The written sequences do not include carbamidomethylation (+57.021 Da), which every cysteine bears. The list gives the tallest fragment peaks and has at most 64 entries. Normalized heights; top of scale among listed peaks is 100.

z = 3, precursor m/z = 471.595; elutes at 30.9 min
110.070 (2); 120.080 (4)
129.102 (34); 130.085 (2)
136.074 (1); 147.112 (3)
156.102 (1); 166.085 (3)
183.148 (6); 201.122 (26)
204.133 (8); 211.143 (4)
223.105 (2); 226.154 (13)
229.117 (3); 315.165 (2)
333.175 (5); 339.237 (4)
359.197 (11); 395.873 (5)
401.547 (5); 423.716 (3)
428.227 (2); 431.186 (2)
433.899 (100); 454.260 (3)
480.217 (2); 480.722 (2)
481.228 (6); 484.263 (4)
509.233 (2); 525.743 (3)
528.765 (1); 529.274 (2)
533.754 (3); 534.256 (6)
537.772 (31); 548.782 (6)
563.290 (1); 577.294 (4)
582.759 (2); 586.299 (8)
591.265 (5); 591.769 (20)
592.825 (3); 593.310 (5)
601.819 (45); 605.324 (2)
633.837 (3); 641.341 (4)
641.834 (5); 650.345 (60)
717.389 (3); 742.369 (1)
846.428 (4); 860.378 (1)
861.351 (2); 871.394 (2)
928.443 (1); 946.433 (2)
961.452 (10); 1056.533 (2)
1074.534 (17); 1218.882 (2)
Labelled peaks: 147.112 = y1 +K, 204.133 = y2 +G, 333.175 = y3 +E, 717.389 = y6 +LRD, 359.197 = y6++, 846.428 = y7 +E, 423.716 = y7++, 961.452 = y8 +D, 481.228 = y8++, 1074.534 = y9 +L, 537.772 = y9++, 601.819 = y10++ +K, 401.547 = y10+++, 650.345 = y11++ +P, 433.899 = y11+++, 211.143 = b2 +LP, 339.237 = b3 +K, 605.324 = b10++, 633.837 = b11++ +G, 129.102 = y1-H2O, 130.085 = y1-NH3, 315.165 = y3-H2O, 1056.533 = y9-H2O, 528.765 = y9-H2O++, 593.310 = y10-NH3++, 641.341 = y11-H2O++, 641.834 = y11-NH3++, 183.148 = a2, 201.122 = LD-CO internal, 226.154 = PK internal, 229.117 = LD internal, 454.260 = PKLD internal
Ranked matches: {"LPKLDELRDEGK": 0.99}
PTMs: none | Calculated mass: 1411.7671 Da | Backbone bonds with an ion: 9 of 11 | Precursor neutral mass: 1411.763 Da | Order taken from the database: L7-D9

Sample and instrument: The sample was obtained from Homo sapiens. Acquired with HCD fragmentation.